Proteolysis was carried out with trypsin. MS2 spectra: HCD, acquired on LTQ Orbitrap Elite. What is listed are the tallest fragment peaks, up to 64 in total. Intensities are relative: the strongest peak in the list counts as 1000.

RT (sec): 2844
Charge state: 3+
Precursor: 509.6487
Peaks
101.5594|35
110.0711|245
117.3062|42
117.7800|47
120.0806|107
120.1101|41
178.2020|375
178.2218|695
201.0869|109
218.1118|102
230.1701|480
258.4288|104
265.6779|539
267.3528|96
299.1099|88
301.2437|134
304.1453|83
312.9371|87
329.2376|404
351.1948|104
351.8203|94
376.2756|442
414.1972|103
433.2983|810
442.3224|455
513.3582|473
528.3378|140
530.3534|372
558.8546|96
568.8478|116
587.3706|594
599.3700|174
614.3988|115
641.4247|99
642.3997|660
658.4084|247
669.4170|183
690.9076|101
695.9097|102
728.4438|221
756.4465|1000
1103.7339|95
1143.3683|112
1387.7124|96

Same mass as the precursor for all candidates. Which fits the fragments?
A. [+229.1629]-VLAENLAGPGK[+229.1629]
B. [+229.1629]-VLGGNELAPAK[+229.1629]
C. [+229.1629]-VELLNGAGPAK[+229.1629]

Which one? A, [+229.1629]-VLAENLAGPGK[+229.1629].

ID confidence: 0.99
Fragment annotation: b5 (756.4465), y2 (433.2983), b4 (642.3997), y4 (587.3706), y3^2+ (265.6779), whole tag (230.1701), b3 (513.3582), b2 (442.3224), y1 (376.2756), b1 (329.2376), y3 (530.3534), y5 (658.4084), a1 (301.2437), int AE (201.0869)